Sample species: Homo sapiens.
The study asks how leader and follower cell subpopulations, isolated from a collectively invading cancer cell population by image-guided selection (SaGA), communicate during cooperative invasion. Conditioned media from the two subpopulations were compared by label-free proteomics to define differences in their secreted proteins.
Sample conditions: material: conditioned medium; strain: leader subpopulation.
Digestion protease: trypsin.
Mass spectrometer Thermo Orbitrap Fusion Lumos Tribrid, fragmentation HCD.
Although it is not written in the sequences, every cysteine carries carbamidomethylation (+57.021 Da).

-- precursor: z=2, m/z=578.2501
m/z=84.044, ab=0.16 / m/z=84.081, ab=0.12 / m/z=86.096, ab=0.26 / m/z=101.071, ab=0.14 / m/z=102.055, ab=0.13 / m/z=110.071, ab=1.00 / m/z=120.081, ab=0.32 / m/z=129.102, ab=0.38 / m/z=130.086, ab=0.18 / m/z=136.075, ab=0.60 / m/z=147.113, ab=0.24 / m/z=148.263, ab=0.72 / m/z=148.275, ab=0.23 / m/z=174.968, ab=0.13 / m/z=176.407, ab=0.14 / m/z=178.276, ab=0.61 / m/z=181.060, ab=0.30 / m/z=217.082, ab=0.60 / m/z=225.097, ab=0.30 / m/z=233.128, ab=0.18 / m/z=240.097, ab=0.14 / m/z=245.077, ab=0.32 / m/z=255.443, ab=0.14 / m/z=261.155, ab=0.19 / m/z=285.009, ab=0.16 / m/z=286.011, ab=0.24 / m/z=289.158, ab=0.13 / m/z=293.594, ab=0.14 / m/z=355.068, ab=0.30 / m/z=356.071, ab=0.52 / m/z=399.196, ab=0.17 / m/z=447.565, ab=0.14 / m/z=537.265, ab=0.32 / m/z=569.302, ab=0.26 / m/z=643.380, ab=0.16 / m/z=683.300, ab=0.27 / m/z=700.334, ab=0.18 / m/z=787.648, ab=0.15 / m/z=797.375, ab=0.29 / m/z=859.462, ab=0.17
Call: DENPYFENK (99%)
Formula: C51H70N12O19
Monoisotopic mass: 1154.4880 Da
Cleavages seen: 6 of 8
Peaks accounted for: imm E-H2O 84.044 | imm K-NH3 84.081 | imm E 102.055 | imm F 120.081 | y1-H2O+ 129.102 | y1-NH3+ 130.086 | imm Y 136.075 | y1+ 147.113 | a2+ 217.082 | b2+ 245.077 | y2+ 261.155 | y6++ 399.196 | y4+ 537.265 | y5-NH3+ 683.300 | y5+ 700.334 | y6+ 797.375